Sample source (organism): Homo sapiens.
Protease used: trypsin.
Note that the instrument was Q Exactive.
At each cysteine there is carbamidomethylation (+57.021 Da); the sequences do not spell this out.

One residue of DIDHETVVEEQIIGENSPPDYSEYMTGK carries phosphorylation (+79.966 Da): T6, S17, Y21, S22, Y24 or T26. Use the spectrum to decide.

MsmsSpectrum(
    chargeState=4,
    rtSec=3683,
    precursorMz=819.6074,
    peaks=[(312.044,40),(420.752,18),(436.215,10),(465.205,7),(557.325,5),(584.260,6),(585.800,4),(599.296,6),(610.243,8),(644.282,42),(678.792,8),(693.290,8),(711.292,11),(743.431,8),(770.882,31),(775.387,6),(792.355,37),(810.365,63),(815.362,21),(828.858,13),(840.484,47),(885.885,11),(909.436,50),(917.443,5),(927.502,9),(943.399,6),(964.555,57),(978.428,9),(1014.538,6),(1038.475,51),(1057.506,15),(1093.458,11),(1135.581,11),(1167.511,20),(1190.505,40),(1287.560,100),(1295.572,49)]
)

The answer is S17, corresponding to DIDHETVVEEQIIGENS[+79.9663]PPDYSEYMTGK. Placement on S17 fits y11^2 at 644.282, y10 at 1190.505 and y11 at 1287.560; placement on Y21 does not. Supporting ion data: y11^2 at 644.282, y10 at 1190.505 and y11 at 1287.560. Fit: S17, not S22. Ion(s) y11^2 at 644.282, y10 at 1190.505 and y11 at 1287.560: match for S17, no match for Y24.

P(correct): 99%
Fragment matches: y4 = 436.22, b10^2 = 584.26, y5 = 599.30, b5 = 610.24, y11^2 = 644.28, y12-H3PO4^2 = 678.79, b6-H2O = 693.29, b6 = 711.29, b7-H2O = 792.36, b7 = 810.37, y7 = 815.36, y15-H3PO4^2 = 828.86, b8 = 909.44, y8 = 978.43, b9 = 1038.48, y9 = 1093.46, b10 = 1167.51, y10 = 1190.51, y11 = 1287.56, b11 = 1295.57